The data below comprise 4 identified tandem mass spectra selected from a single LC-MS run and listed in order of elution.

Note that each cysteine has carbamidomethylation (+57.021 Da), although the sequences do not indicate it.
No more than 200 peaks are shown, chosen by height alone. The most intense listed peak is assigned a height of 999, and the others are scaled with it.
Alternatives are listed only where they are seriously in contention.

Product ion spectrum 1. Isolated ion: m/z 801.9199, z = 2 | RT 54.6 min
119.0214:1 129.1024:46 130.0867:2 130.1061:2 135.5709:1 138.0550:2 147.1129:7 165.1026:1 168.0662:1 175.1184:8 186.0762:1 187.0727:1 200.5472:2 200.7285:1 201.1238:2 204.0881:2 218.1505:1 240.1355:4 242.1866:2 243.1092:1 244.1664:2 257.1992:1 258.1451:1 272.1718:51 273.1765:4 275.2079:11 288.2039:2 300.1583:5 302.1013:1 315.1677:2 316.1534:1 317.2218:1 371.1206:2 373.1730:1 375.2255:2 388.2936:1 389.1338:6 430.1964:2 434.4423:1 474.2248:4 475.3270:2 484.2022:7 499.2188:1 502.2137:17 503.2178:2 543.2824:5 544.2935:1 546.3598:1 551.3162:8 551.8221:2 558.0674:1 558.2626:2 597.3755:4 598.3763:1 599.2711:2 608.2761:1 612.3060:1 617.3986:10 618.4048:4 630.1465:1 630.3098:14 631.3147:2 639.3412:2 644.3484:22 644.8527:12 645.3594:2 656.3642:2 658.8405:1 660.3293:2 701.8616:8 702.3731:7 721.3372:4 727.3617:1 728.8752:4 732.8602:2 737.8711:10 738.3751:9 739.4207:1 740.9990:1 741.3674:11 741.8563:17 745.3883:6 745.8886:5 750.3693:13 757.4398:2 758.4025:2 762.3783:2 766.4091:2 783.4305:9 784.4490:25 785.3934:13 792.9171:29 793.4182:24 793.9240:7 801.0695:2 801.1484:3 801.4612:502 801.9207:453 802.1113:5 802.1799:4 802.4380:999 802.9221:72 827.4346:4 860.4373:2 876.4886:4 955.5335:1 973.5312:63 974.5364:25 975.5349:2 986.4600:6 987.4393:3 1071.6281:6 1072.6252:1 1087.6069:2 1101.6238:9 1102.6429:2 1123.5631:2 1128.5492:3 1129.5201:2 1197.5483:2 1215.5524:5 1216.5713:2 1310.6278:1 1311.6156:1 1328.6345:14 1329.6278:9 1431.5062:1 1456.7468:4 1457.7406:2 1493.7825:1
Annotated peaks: 147.1129 -> y1, 275.2079 -> y2, 388.2936 -> y3, 475.3270 -> y4, 546.3598 -> y5, 617.3986 -> y6, 876.4886 -> y9, 973.5312 -> y10, 1101.6238 -> y11, 551.3162 -> y11^2, 644.3484 -> y13^2, 701.8616 -> y14^2, 745.3883 -> y15^2, 201.1238 -> b2, 316.1534 -> b3, 373.1730 -> b4, 502.2137 -> b5, 630.3098 -> b6, 727.3617 -> b7, 1215.5524 -> b13, 608.2761 -> b13^2, 1328.6345 -> b14, 1456.7468 -> b15, 728.8752 -> b15^2, 129.1024 -> y1-H2O, 130.0867 -> y1-NH3, 257.1992 -> y2-H2O, 955.5335 -> y10-H2O, 484.2022 -> b5-H2O, 612.3060 -> b6-H2O, 1197.5483 -> b13-H2O, 599.2711 -> b13-H2O^2, 1310.6278 -> b14-H2O, 792.9171 -> p-H2O^2, 801.9207 -> p^2, 187.0727 -> internal GE, 240.1355 -> internal EK-H2O, 242.1866 -> internal LK, 258.1451 -> internal EK, 302.1013 -> internal DGE, 315.1677 -> internal GEK, 389.1338 -> internal SDGE, 430.1964 -> internal DGEK, 499.2188 -> internal PGSDAA, 130.1061 -> y1-H2O M+1, 503.2178 -> b5 M+1, 551.8221 -> y11^2 M+1, 618.4048 -> y6 M+1, 631.3147 -> b6 M+1, 644.8527 -> y13^2 M+1, 645.3594 -> y13^2 M+2, 745.8886 -> y15^2 M+1, 793.4182 -> p-H2O^2 M+1, 793.9240 -> p-H2O^2 M+2, 974.5364 -> y10 M+1, 975.5349 -> y10 M+2, 1329.6278 -> b14 M+1, 1457.7406 -> b15 M+1
Interpretation: LSDGEKPGSDAASLKK, 99%

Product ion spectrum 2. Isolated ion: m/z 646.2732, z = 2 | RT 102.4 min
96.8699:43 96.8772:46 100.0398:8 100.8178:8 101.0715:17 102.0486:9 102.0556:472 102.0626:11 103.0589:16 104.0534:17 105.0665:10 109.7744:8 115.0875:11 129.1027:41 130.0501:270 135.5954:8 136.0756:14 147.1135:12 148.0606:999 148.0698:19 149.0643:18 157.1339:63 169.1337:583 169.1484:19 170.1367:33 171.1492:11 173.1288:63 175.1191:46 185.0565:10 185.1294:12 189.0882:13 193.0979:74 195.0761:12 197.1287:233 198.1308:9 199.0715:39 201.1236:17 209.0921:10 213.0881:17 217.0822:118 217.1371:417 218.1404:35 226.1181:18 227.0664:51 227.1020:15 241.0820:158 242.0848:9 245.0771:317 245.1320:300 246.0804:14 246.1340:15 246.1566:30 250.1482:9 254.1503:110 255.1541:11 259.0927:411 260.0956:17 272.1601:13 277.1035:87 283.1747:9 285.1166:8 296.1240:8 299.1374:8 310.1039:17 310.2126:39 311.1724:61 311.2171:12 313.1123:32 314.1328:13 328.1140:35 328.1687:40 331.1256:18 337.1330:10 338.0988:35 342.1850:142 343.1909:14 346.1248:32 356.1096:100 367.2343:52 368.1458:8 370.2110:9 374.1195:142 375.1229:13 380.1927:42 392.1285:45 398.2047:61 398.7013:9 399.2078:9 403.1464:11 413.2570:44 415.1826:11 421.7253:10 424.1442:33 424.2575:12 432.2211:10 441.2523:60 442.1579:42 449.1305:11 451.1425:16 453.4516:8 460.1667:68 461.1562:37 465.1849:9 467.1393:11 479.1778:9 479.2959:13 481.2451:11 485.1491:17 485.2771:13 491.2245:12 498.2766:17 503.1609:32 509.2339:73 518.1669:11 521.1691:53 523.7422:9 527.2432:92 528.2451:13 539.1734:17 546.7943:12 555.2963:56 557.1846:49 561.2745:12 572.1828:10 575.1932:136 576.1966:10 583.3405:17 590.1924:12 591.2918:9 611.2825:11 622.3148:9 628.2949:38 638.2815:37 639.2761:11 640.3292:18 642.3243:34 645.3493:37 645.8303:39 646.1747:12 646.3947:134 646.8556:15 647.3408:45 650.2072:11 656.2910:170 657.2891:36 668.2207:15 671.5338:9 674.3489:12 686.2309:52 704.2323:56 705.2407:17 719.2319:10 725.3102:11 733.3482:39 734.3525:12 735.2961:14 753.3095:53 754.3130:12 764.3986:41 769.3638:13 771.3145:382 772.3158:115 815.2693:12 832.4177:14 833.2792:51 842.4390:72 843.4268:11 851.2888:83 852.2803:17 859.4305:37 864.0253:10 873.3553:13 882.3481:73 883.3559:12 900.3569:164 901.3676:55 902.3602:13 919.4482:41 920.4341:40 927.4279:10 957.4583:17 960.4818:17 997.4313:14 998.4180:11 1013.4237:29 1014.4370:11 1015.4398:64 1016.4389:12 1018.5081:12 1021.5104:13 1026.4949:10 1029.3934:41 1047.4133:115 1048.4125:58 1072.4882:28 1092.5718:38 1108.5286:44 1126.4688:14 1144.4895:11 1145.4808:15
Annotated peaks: 148.0606 -> y1, 277.1035 -> y2, 392.1285 -> y3, 521.1691 -> y4, 851.2888 -> y8, 1047.4133 -> y10, 245.1320 -> b2, 342.1850 -> b3, 441.2523 -> b4, 498.2766 -> b5, 555.2963 -> b6, 642.3243 -> b7, 1015.4398 -> b10, 1144.4895 -> b11, 130.0501 -> y1-H2O, 259.0927 -> y2-H2O, 374.1195 -> y3-H2O, 503.1609 -> y4-H2O, 719.2319 -> y6-H2O, 833.2792 -> y8-H2O, 1029.3934 -> y10-H2O, 997.4313 -> b10-H2O, 1126.4688 -> b11-H2O, 217.1371 -> a2, 413.2570 -> a4, 254.1503 -> internal PVG, 311.1724 -> internal PVGG, 328.1140 -> internal SEE-H2O, 328.1687 -> internal MPV, 331.1256 -> internal GGSE, 346.1248 -> internal SEE, 398.2047 -> internal PVGGS, 403.1464 -> internal GSEE, 527.2432 -> internal PVGGSE, 102.0556 -> imm(E), 104.0534 -> imm(M), 103.0589 -> imm(E) M+1, 149.0643 -> y1 M+1, 218.1404 -> a2 M+1, 246.1340 -> b2 M+1, 255.1541 -> internal PVG M+1, 260.0956 -> y2-H2O M+1, 343.1909 -> b3 M+1, 375.1229 -> y3-H2O M+1, 399.2078 -> internal PVGGS M+1, 528.2451 -> internal PVGGSE M+1, 1016.4389 -> b10 M+1, 1048.4125 -> y10 M+1
Interpretation: LMPVGGSEEDEE, 99%

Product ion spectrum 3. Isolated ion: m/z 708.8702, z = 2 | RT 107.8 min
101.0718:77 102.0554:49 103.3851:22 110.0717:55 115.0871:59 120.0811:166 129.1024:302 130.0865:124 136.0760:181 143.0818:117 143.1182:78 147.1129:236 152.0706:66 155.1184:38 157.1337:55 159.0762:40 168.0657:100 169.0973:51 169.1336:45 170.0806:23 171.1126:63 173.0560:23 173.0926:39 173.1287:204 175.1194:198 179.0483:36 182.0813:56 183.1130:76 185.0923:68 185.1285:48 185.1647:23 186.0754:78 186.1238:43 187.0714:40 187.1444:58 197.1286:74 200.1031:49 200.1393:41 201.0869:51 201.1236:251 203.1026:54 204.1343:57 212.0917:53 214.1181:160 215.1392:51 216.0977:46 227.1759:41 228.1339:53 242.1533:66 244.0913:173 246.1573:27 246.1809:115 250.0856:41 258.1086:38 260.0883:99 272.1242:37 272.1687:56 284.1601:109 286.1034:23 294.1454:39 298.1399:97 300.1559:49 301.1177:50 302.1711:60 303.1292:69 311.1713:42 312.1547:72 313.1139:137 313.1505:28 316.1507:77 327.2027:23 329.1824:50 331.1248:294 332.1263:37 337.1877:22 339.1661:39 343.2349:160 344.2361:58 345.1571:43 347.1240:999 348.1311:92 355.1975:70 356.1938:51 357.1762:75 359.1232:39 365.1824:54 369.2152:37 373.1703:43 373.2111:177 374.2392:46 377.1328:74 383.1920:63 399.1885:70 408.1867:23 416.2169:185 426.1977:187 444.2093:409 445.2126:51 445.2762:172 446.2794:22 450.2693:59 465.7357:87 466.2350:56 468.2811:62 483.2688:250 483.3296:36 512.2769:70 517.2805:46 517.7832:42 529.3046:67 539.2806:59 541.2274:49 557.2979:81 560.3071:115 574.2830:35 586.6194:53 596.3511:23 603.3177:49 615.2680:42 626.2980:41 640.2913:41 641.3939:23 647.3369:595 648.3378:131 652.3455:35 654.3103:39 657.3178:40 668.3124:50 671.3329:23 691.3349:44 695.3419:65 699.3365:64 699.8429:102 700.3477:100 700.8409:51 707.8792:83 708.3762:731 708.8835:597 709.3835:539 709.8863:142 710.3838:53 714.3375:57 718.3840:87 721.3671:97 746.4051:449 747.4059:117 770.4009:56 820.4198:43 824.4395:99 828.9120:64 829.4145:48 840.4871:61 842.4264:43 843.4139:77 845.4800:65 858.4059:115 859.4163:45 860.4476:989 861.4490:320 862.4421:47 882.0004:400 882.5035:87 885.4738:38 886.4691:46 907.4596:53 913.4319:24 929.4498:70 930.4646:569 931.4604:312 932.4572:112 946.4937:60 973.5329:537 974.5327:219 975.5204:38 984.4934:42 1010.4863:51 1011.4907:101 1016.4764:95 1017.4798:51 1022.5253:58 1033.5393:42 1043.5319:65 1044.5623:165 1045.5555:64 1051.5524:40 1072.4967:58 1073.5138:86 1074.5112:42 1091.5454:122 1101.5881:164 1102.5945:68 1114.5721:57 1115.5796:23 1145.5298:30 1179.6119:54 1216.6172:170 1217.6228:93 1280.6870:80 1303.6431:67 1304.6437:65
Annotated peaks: 147.1129 -> y1, 246.1809 -> y2, 374.2392 -> y3, 445.2762 -> y4, 560.3071 -> y5, 647.3369 -> y6, 746.4051 -> y7, 860.4476 -> y8, 973.5329 -> y9, 1044.5623 -> y10, 1101.5881 -> y11, 1216.6172 -> y12, 1303.6431 -> y13, 201.1236 -> b2, 316.1507 -> b3, 373.1703 -> b4, 444.2093 -> b5, 557.2979 -> b6, 671.3329 -> b7, 770.4009 -> b8, 129.1024 -> y1-H2O, 130.0865 -> y1-NH3, 843.4139 -> y8-NH3, 183.1130 -> b2-H2O, 298.1399 -> b3-H2O, 426.1977 -> b5-H2O, 539.2806 -> b6-H2O, 654.3103 -> b7-NH3, 173.1287 -> a2, 416.2169 -> a5, 244.0913 -> internal DGA, 260.0883 -> internal SDG, 327.2027 -> internal INV, 331.1248 -> internal SDGA, 356.1938 -> internal GAIN, 357.1762 -> internal DGAI, 101.0718 -> imm(Q), 332.1263 -> internal SDGA M+1, 445.2126 -> b5 M+1, 446.2794 -> y4 M+1, 648.3378 -> y6 M+1, 747.4059 -> y7 M+1, 861.4490 -> y8 M+1, 974.5327 -> y9 M+1, 1102.5945 -> y11 M+1, 1217.6228 -> y12 M+1, 1304.6437 -> y13 M+1
Interpretation: LSDGAINVSDAQVK, 99%

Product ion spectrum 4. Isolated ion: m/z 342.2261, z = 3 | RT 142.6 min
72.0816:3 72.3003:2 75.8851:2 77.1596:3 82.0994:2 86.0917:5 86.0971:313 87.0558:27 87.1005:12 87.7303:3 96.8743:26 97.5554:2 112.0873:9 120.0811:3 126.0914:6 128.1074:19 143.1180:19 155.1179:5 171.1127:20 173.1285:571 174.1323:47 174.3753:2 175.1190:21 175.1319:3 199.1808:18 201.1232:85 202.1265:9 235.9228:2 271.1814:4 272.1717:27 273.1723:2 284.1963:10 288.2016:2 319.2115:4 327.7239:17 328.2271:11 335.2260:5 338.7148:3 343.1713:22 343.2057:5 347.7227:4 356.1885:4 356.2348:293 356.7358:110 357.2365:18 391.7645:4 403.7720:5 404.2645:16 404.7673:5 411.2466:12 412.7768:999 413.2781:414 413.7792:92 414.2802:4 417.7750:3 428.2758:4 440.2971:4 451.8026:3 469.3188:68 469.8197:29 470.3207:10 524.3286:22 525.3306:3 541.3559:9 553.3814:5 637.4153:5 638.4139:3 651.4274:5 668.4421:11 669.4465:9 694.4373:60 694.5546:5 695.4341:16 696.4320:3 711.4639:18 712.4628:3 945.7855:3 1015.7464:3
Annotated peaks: 175.1190 -> y1, 272.1717 -> y2, 428.2758 -> y3, 541.3559 -> y4, 271.1814 -> y4^2, 327.7239 -> y5^2, 711.4639 -> y6, 356.2348 -> y6^2, 412.7768 -> y7^2, 469.3188 -> y8^2, 201.1232 -> b2, 411.2466 -> y3-NH3, 524.3286 -> y4-NH3, 637.4153 -> y5-NH3, 319.2115 -> y5-NH3^2, 694.4373 -> y6-NH3, 347.7227 -> y6-NH3^2, 404.2645 -> y7-NH3^2, 173.1285 -> a2, 143.1180 -> internal IG-CO, 171.1127 -> internal IG, 284.1963 -> internal LIG, 440.2971 -> internal GLLR, 86.0971 -> imm(L/I), 112.0873 -> imm(R-NH3), 87.1005 -> imm(L/I) M+1, 174.1323 -> a2 M+1, 202.1265 -> b2 M+1, 273.1723 -> y2 M+1, 328.2271 -> y5^2 M+1, 356.7358 -> y6^2 M+1, 357.2365 -> y6^2 M+2, 404.7673 -> y7-NH3^2 M+1, 413.2781 -> y7^2 M+1, 413.7792 -> y7^2 M+2, 414.2802 -> y7^2 M+3, 469.8197 -> y8^2 M+1, 470.3207 -> y8^2 M+2, 525.3306 -> y4-NH3 M+1, 638.4139 -> y5-NH3 M+1, 695.4341 -> y6-NH3 M+1, 696.4320 -> y6-NH3 M+2, 712.4628 -> y6 M+1
Interpretation: SLIGLLRPR, 99%

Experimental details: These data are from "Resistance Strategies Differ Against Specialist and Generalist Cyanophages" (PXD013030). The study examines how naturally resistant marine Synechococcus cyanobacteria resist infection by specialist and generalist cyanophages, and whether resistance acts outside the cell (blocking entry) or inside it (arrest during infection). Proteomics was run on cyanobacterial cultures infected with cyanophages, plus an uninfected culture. Recorded for this sample: organism: Synechococcus; treatment: cyanophage infection. Protein digestion was performed with trypsin. Instrument: Q Exactive; fragmentation: HCD.